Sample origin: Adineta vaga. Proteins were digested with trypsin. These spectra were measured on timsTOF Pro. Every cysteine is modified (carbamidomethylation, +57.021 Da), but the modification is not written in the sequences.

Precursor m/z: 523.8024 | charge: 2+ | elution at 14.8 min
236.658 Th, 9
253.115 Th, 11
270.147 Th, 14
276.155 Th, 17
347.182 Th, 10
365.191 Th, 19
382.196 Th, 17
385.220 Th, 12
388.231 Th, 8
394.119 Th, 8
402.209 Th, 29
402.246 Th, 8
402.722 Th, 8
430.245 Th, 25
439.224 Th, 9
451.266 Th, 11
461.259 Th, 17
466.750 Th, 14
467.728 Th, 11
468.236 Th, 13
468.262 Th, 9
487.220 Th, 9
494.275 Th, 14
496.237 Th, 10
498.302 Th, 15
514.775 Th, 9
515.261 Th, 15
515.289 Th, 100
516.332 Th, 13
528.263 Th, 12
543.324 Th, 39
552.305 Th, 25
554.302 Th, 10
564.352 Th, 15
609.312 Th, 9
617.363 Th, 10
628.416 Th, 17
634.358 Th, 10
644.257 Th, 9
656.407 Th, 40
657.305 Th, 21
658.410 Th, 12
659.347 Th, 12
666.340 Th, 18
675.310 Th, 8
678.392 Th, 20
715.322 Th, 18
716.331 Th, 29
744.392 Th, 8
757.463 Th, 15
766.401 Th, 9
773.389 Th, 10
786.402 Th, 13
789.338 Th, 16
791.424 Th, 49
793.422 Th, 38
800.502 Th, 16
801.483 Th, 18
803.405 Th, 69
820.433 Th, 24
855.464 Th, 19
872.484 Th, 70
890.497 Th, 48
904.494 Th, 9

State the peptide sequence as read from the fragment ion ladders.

The precursor at m/z 523.8024, charge 2+, has a neutral mass of 1045.590 Da.

The y series goes from the C-terminus, and its starting value is water plus a proton (19.018):
y? 617.363: +598.345 = a gap, left open
y? 791.424: +174.061 = perhaps S + S
y? 890.497: +99.073 = V
From the end of the y ladder to the whole peptide (MH+): 156.10 = R

The b ladder begins at 1.007 (a proton) and is read from the N-terminus:
b? 430.245: +429.238 = a gap, left open
b? 543.324: +113.079 = L/I
b? 656.407: +113.083 = L/I
b? 757.463: +101.056 = T
b? 872.484: +115.021 = D
From the last b ion to the whole peptide (MH+ - H2O): 156.10 = R

Result: RV<gap 174.061>LLTDR, incomplete where a mass is shown. L = Leu or Ile.

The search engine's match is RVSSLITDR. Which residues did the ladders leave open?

174.061 Da is SS, whose residues add up to 174.064.
Whole peptide: calculated 1045.588 Da, measured 1045.590.

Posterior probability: 99%
Assignments: 617.363 y(5) | 791.424 y(7) | 890.497 y(8) | 430.245 b(4) | 543.324 b(5) | 656.407 b(6) | 757.463 b(7) | 872.484 b(8) | 855.464 b(8)-NH3 | 402.246 a(4) | 628.416 a(6) | 515.289 prec-NH3++